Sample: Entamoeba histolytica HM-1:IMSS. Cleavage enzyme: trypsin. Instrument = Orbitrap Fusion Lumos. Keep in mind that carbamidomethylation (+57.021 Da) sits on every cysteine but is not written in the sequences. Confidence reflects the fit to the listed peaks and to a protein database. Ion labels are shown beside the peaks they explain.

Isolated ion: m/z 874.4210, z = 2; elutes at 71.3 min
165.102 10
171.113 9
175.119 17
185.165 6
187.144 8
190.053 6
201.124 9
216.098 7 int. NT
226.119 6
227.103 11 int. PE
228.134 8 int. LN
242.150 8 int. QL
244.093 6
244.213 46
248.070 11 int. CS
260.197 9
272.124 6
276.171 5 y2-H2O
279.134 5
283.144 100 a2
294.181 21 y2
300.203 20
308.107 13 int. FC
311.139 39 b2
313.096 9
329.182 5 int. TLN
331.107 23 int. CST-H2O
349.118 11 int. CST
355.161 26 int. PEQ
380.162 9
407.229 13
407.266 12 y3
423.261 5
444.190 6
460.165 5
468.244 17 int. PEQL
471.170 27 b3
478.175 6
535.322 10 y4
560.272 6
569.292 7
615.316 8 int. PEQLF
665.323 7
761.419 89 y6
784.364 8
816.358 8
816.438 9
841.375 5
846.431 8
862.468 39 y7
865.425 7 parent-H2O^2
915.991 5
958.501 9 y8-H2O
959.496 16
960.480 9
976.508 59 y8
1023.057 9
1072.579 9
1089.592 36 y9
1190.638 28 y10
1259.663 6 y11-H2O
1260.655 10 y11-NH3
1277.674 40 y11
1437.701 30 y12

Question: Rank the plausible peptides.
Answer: YFCSTLNTPEQLFK
Certainty: firm